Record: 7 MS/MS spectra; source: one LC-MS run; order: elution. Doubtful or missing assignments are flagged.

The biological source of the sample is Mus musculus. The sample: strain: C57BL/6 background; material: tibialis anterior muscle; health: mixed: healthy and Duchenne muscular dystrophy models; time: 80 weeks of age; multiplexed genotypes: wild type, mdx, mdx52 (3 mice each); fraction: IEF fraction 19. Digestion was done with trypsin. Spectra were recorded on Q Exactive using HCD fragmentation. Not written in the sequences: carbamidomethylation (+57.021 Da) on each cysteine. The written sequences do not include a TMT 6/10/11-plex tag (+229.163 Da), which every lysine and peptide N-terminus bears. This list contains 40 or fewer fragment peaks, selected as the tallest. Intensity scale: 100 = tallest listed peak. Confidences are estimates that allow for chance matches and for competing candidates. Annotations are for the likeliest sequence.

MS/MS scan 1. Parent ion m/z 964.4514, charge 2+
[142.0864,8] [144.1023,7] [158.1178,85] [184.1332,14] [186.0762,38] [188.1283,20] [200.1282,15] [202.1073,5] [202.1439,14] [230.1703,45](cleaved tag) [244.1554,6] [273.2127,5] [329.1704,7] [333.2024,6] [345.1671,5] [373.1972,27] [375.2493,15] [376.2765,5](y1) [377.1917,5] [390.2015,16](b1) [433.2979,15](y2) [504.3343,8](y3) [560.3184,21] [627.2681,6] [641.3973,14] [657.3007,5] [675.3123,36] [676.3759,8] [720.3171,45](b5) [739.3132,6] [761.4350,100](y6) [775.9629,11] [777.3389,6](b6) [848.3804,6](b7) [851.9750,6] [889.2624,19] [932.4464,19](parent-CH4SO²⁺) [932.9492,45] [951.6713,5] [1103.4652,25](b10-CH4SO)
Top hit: CTGGDGAM[Oxidation]GDP[Oxidation]GSAGK - 70%

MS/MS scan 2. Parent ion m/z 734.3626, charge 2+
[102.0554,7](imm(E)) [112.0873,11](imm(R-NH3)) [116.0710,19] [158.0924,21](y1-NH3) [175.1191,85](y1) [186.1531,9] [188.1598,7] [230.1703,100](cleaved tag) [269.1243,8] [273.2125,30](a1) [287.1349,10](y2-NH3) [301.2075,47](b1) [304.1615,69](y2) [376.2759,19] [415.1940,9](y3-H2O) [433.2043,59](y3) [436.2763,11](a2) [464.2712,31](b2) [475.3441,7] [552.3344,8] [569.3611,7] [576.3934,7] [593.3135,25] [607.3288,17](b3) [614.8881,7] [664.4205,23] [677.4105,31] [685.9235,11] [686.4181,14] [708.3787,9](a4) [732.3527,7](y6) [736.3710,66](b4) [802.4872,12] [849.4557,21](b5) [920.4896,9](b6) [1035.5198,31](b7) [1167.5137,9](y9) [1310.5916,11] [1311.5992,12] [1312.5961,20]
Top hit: AYE[Methyl]EIADEER - 45%; else AYEE[Methyl]IADEER - 45%
The fragments leave the site open.

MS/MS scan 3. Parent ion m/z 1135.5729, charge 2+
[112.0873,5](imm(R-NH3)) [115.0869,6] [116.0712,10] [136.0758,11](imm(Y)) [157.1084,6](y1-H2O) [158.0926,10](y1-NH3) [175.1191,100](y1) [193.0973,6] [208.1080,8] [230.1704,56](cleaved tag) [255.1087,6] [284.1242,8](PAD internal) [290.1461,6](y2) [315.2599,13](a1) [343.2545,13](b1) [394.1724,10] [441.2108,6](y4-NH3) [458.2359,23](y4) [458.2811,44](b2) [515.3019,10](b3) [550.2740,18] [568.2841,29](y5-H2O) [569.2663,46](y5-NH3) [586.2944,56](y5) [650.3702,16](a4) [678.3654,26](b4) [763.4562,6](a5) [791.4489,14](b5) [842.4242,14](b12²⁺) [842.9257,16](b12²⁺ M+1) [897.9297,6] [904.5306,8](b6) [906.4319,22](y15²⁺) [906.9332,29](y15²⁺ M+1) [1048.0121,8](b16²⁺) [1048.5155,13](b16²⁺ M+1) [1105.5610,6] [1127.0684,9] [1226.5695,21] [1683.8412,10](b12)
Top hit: IDGYIISYREEDQPADR picked at isotope +1 - 99%

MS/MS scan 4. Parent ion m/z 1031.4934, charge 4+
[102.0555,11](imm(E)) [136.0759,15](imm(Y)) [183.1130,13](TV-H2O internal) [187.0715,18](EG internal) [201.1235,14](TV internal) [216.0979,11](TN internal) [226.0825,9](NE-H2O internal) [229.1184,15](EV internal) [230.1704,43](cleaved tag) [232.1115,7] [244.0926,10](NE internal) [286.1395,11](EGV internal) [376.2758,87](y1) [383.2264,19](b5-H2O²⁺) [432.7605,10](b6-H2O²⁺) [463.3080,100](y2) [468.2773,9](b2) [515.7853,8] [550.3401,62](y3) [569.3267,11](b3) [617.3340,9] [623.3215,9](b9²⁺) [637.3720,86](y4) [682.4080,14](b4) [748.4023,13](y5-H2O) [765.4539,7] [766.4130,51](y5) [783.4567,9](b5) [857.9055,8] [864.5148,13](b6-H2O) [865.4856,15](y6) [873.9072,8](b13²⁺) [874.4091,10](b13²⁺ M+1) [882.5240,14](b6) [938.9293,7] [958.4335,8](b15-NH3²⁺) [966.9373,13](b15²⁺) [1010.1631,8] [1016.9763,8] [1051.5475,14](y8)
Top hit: THTLTVM[Oxidation]TDEQEDEGVYTCVATNEVGEVESSSK picked at isotope +3 - 85%

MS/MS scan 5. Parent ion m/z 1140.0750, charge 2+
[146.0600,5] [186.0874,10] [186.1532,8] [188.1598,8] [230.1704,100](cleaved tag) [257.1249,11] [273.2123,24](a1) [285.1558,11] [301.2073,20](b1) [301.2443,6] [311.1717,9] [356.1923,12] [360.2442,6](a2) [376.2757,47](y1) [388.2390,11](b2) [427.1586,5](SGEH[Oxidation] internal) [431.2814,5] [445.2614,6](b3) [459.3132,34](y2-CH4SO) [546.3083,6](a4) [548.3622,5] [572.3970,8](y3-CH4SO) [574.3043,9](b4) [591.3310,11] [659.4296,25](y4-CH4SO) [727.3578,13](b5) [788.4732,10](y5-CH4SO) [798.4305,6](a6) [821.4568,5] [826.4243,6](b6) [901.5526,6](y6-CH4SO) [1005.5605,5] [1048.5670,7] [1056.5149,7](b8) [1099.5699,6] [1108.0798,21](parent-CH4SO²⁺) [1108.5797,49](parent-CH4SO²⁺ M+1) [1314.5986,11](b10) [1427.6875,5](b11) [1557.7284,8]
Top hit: ASGEH[Oxidation]VTEEEIESLM[Oxidation]K - 75%

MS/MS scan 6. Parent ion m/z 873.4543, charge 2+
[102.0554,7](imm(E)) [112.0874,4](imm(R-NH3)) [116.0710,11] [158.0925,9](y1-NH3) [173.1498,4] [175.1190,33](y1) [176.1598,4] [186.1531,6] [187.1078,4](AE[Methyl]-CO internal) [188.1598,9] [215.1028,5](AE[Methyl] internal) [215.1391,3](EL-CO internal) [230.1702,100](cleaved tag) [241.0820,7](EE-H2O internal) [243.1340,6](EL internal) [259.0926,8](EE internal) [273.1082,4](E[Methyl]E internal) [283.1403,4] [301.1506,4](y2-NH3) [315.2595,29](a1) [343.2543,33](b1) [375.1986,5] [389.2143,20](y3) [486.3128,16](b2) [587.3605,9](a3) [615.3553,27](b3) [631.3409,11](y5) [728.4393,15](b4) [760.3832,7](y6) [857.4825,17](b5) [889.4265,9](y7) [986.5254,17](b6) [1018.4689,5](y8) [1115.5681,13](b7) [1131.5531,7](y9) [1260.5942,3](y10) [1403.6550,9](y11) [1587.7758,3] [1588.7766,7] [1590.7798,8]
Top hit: IE[Methyl]ELEEEIEAE[Methyl]R - 40%; else IE[Methyl]ELEEELEAE[Methyl]R - 40%; else IE[Methyl]ELEEEIE[Methyl]AER - 5%

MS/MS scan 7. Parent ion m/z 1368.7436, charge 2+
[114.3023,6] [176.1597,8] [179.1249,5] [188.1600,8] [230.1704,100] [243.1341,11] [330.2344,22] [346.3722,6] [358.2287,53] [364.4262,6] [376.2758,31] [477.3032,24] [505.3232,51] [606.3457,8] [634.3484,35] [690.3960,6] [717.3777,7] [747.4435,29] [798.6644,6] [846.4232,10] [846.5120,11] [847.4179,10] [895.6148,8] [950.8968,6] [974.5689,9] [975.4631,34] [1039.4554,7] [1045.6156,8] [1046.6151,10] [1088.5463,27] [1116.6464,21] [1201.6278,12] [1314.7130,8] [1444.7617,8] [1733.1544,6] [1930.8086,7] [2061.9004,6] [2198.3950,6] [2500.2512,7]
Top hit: unassigned